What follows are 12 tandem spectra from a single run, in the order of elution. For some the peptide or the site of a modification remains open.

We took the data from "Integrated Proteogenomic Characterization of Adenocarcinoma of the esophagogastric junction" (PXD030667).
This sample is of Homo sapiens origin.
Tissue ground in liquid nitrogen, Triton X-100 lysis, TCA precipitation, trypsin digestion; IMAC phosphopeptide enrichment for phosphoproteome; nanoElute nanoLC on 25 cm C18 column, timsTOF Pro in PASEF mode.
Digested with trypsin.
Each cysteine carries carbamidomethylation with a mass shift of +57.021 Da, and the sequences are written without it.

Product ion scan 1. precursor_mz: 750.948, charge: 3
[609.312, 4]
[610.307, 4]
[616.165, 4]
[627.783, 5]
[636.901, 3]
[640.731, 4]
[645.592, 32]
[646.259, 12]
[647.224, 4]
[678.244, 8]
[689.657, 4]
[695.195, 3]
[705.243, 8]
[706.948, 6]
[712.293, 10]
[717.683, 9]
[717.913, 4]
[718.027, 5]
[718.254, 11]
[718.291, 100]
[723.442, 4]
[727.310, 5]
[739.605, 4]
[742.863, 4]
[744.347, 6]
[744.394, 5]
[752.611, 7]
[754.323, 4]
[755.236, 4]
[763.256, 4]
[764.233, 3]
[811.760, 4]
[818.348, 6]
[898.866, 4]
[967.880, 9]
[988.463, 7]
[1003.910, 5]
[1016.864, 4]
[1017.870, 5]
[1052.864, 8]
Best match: unknown

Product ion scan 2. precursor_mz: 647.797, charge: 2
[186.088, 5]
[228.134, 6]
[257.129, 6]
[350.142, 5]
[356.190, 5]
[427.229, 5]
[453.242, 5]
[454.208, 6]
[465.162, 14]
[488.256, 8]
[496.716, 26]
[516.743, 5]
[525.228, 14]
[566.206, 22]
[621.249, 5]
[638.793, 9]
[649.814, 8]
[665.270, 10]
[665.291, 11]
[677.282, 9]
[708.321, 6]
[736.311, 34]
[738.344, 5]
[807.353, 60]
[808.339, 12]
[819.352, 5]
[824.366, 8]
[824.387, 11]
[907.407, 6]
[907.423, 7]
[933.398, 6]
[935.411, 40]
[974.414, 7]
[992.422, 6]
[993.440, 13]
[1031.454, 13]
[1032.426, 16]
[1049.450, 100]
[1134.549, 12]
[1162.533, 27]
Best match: unknown

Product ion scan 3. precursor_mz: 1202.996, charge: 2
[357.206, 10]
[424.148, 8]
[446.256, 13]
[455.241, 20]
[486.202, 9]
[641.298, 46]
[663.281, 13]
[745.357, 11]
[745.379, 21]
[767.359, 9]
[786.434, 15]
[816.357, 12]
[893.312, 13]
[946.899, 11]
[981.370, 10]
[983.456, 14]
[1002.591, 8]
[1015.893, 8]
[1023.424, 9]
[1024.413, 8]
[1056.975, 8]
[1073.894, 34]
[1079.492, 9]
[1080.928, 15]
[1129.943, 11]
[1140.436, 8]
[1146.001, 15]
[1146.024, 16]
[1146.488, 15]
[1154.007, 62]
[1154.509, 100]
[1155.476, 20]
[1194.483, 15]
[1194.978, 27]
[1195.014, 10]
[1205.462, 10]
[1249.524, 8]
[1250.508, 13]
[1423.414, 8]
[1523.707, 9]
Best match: no reliable match

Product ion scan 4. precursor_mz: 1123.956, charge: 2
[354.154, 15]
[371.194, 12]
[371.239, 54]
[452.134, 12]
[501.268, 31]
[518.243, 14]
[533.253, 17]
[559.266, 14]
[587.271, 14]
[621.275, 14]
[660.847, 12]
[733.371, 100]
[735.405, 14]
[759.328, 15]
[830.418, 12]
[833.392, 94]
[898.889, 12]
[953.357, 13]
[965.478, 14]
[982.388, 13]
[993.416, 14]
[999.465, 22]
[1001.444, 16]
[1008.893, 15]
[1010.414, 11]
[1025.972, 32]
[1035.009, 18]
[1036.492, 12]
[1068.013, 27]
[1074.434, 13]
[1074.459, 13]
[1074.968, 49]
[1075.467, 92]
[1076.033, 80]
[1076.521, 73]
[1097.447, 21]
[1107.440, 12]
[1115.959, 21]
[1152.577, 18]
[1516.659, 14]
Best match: FHS[+79.9663]PSTTWS[+79.9663]PNKDTPQEK
Confidence: doubtful, 35%
Could also be: FHS[+79.9663]PSTTWSPNKDT[+79.9663]PQEK (doubtful, 15%); FHS[+79.9663]PS[+79.9663]TTWSPNKDTPQEK (doubtful, 5%)
Too few site-determining ions to place the modification firmly.
Fragment matches, taking the likeliest candidate:
[354.154, 15] [b3-H3PO4]
[371.194, 12] [unassigned]
[371.239, 54] [unassigned]
[452.134, 12] [b3]
[501.268, 31] [y4]
[518.243, 14] [unassigned]
[533.253, 17] [unassigned]
[559.266, 14] [unassigned]
[587.271, 14] [unassigned]
[621.275, 14] [unassigned]
[660.847, 12] [unassigned]
[733.371, 100] [unassigned]
[735.405, 14] [unassigned]
[759.328, 15] [unassigned]
[830.418, 12] [unassigned]
[833.392, 94] [unassigned]
[898.889, 12] [unassigned]
[953.357, 13] [unassigned]
[965.478, 14] [unassigned]
[982.388, 13] [unassigned]
[993.416, 14] [unassigned]
[999.465, 22] [unassigned]
[1001.444, 16] [y17-H3PO4²⁺]
[1008.893, 15] [unassigned]
[1010.414, 11] [unassigned]
[1025.972, 32] [unassigned]
[1035.009, 18] [unassigned]
[1036.492, 12] [unassigned]
[1068.013, 27] [unassigned]
[1074.434, 13] [unassigned]
[1074.459, 13] [unassigned]
[1074.968, 49] [parent-H3PO4²⁺]
[1075.467, 92] [parent-H3PO4²⁺ 13C]
[1076.033, 80] [unassigned]
[1076.521, 73] [unassigned]
[1097.447, 21] [unassigned]
[1107.440, 12] [unassigned]
[1115.959, 21] [unassigned]
[1152.577, 18] [unassigned]
[1516.659, 14] [unassigned]

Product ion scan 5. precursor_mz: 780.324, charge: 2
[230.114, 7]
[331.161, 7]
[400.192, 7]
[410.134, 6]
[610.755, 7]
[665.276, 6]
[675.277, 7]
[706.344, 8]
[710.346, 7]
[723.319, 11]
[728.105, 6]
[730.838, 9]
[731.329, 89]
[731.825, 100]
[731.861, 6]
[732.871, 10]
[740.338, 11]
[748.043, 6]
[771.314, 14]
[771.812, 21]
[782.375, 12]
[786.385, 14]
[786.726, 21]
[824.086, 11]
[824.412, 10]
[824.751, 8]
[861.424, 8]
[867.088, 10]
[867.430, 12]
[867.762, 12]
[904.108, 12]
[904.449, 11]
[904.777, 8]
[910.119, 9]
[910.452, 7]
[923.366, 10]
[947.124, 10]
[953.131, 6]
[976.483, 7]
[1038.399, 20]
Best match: not identified

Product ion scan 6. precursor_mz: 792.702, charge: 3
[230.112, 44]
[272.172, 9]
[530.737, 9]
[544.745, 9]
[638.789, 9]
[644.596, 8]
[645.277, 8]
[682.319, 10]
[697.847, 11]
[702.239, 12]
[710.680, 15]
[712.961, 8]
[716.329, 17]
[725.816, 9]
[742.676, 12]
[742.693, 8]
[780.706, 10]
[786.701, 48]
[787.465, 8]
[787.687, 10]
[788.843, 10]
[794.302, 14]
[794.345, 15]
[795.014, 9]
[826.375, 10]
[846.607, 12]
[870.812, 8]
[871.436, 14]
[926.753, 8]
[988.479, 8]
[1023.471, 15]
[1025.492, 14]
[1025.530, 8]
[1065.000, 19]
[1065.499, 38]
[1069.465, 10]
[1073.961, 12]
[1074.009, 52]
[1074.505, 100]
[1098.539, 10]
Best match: unassigned

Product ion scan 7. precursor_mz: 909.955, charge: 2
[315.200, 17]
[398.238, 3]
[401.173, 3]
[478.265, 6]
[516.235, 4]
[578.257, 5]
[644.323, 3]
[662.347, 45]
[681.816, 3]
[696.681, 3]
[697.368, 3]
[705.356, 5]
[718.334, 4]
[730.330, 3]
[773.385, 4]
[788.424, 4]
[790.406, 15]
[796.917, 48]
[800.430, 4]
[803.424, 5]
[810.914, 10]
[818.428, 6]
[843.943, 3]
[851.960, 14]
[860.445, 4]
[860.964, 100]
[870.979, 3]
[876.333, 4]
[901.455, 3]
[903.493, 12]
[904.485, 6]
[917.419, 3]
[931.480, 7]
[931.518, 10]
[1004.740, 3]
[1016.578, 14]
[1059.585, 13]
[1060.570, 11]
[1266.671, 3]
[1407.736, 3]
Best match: no reliable match

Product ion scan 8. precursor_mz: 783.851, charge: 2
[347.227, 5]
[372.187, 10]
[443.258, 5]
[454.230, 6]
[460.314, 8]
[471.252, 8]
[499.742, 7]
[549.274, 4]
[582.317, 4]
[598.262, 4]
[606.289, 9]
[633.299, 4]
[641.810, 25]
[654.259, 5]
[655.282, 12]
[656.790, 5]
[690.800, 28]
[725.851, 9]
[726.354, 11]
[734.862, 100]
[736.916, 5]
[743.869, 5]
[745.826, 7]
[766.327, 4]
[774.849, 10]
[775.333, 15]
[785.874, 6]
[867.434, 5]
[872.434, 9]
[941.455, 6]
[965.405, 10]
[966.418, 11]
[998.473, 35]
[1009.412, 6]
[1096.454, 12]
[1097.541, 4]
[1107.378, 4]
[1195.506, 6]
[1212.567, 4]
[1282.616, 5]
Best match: not identified

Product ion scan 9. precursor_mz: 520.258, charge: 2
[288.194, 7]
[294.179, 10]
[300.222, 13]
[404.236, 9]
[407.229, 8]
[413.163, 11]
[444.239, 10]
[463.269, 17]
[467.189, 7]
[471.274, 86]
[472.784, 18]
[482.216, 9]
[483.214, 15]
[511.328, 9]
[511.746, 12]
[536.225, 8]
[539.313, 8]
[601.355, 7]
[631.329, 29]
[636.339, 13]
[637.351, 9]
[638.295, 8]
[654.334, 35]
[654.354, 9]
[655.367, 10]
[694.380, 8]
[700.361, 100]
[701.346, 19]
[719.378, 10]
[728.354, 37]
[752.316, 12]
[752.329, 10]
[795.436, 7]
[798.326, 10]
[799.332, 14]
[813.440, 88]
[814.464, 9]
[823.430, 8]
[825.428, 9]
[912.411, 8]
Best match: KIS[+79.9663]LDDLR
Confidence: fairly confident, 85%
Backbone bonds with an ion: 3 of 7
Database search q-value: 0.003
Fragment matches:
[288.194, 7] [unassigned]
[294.179, 10] [unassigned]
[300.222, 13] [unassigned]
[404.236, 9] [unassigned]
[407.229, 8] [y7-H3PO4²⁺]
[413.163, 11] [unassigned]
[444.239, 10] [unassigned]
[463.269, 17] [unassigned]
[467.189, 7] [unassigned]
[471.274, 86] [parent-H3PO4²⁺]
[472.784, 18] [unassigned]
[482.216, 9] [unassigned]
[483.214, 15] [unassigned]
[511.328, 9] [unassigned]
[511.746, 12] [parent-NH3²⁺]
[536.225, 8] [unassigned]
[539.313, 8] [b5-H3PO4]
[601.355, 7] [unassigned]
[631.329, 29] [y5]
[636.339, 13] [unassigned]
[637.351, 9] [unassigned]
[638.295, 8] [unassigned]
[654.334, 35] [unassigned]
[654.354, 9] [b6-H3PO4]
[655.367, 10] [unassigned]
[694.380, 8] [unassigned]
[700.361, 100] [y6-H3PO4]
[701.346, 19] [unassigned]
[719.378, 10] [unassigned]
[728.354, 37] [unassigned]
[752.316, 12] [b6]
[752.329, 10] [unassigned]
[795.436, 7] [unassigned]
[798.326, 10] [y6]
[799.332, 14] [unassigned]
[813.440, 88] [y7-H3PO4]
[814.464, 9] [unassigned]
[823.430, 8] [unassigned]
[825.428, 9] [unassigned]
[912.411, 8] [unassigned]

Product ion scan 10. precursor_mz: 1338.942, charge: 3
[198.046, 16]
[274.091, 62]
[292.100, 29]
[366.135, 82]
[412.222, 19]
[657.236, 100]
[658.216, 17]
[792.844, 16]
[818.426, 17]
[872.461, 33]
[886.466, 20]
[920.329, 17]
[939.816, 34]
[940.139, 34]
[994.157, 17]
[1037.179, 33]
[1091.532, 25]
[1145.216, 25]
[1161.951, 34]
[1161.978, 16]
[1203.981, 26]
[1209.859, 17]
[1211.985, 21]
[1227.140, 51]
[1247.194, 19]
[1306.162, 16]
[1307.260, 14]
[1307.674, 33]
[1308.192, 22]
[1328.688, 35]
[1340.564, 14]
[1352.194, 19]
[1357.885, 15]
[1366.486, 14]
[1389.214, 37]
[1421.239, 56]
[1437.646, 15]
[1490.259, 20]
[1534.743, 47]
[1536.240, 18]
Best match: none found

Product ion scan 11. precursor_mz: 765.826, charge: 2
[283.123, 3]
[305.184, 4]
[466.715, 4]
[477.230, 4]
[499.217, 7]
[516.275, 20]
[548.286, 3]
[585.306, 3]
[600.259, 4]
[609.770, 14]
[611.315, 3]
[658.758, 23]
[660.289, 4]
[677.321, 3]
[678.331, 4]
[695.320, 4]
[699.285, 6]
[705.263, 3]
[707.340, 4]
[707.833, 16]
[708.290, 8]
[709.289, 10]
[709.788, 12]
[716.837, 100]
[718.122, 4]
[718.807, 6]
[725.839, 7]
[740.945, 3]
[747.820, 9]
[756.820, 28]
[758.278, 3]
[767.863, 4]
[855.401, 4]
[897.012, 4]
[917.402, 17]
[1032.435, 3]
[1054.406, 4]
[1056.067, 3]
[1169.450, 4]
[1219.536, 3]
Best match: KNSSVNEGS[+79.9663]TYHK
Confidence: doubtful, 25%
Fragment matches:
[283.123, 3] [unassigned]
[305.184, 4] [unassigned]
[466.715, 4] [unassigned]
[477.230, 4] [unassigned]
[499.217, 7] [unassigned]
[516.275, 20] [b5]
[548.286, 3] [y4]
[585.306, 3] [unassigned]
[600.259, 4] [unassigned]
[609.770, 14] [unassigned]
[611.315, 3] [unassigned]
[658.758, 23] [unassigned]
[660.289, 4] [unassigned]
[677.321, 3] [unassigned]
[678.331, 4] [unassigned]
[695.320, 4] [unassigned]
[699.285, 6] [unassigned]
[705.263, 3] [unassigned]
[707.340, 4] [unassigned]
[707.833, 16] [unassigned]
[708.290, 8] [unassigned]
[709.289, 10] [unassigned]
[709.788, 12] [unassigned]
[716.837, 100] [parent-H3PO4²⁺]
[718.122, 4] [unassigned]
[718.807, 6] [unassigned]
[725.839, 7] [unassigned]
[740.945, 3] [unassigned]
[747.820, 9] [unassigned]
[756.820, 28] [parent-H2O²⁺]
[758.278, 3] [unassigned]
[767.863, 4] [unassigned]
[855.401, 4] [unassigned]
[897.012, 4] [unassigned]
[917.402, 17] [y8-H3PO4]
[1032.435, 3] [unassigned]
[1054.406, 4] [unassigned]
[1056.067, 3] [unassigned]
[1169.450, 4] [unassigned]
[1219.536, 3] [unassigned]

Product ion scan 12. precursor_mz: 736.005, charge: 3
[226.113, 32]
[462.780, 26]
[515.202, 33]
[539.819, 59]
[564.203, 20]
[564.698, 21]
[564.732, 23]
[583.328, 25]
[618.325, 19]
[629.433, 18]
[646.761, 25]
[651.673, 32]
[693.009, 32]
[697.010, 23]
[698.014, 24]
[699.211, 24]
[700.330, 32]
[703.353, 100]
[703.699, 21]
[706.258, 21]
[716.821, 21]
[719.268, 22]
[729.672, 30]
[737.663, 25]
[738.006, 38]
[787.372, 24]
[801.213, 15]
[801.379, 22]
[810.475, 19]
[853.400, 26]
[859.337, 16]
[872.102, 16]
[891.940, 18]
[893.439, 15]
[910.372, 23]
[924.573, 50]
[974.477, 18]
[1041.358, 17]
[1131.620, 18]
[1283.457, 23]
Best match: no peptide assigned